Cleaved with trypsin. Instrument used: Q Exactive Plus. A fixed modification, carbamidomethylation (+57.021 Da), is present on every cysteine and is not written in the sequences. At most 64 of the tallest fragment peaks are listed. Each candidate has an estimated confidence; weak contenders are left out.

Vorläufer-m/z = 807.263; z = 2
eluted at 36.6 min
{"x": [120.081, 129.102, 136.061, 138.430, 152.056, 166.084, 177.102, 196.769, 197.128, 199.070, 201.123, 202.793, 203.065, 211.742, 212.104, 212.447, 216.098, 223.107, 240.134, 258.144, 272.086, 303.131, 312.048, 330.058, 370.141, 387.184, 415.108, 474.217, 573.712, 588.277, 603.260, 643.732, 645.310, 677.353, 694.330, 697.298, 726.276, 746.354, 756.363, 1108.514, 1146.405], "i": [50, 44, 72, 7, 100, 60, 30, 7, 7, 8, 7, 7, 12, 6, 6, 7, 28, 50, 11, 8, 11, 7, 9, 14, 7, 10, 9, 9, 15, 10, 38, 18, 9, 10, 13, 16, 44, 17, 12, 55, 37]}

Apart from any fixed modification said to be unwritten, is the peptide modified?
Yes. To be listed: phosphorylation on S7 and oxidation on M11.

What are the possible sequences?
KEESEES[Phospho]DDDM[Oxidation]GF (confidence 98%)

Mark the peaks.
y1 166.084
imm(F) 120.081
y2 223.107
b5 603.260
b10-H3PO4 1146.405
b2-H2O 240.134
b3 387.184
b4 474.217
b2 258.144
y3 370.141

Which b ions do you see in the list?
b2, b3, b4 and b5.

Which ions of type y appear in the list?
y1, y2 and y3.